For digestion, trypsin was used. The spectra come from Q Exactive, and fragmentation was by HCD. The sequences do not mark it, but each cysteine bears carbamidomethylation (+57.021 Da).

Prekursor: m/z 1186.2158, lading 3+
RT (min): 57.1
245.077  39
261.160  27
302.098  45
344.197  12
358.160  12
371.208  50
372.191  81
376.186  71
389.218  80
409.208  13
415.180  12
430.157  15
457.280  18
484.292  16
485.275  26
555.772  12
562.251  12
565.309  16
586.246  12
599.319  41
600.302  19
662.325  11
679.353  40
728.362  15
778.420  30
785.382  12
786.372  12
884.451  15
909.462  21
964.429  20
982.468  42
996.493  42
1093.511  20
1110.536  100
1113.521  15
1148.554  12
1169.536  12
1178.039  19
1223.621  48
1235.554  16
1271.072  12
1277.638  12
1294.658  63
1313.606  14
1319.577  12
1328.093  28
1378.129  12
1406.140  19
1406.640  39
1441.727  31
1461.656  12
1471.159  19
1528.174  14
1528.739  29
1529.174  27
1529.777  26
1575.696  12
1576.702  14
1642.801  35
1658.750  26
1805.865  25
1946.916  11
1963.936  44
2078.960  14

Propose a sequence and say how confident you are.
QIFLDEGVNADEFDGTYNSFAINSMVNRFDK
Assignment confidence: firm, 99%

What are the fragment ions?
245.077: int(DE), 261.160: int(IF), 302.098: int(DEG), 358.160: int(LDE), 371.208: b3-H2O, 372.191: b3-NH3, 376.186: int(FLD), 389.218: b3, 409.208: y3, 415.180: int(LDEG), 430.157: int(NADE), 484.292: b4-H2O, 485.275: b4-NH3, 555.772: y9++, 565.309: y4, 599.319: b5-H2O, 600.302: b5-NH3, 662.325: y5-NH3, 679.353: y5, 728.362: b6-H2O, 778.420: y6, 785.382: b7-H2O, 786.372: b7-NH3, 884.451: b8-H2O, 909.462: y7, 982.468: y17++, 996.493: y8, 1093.511: y9-NH3, 1110.536: y9, 1113.521: y19++, 1169.536: y20-NH3++, 1178.039: y20++, 1223.621: y10, 1235.554: y21++, 1271.072: y22++, 1277.638: y11-NH3, 1294.658: y11, 1313.606: b12-H2O, 1319.577: y23-NH3++, 1328.093: y23++, 1406.140: y25++, 1406.640: y25++ isotope, 1441.727: y12, 1461.656: b13-NH3, 1528.174: y27++, 1575.696: b14-H2O, 1576.702: b14-H2O isotope, 1642.801: y14, 1805.865: y15, 1946.916: y17-NH3, 1963.936: y17, 2078.960: y18

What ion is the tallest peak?
Identity of m/z 1110.536: y9 - the last 9 residues (NSMVNRFDK), charge 1+.

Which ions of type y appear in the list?
y3, y4, y5, y6, y7, y8, y9, y10, y11, y12, y14, y15, y17, y18, y19, y20, y21, y22, y23, y25 and y27.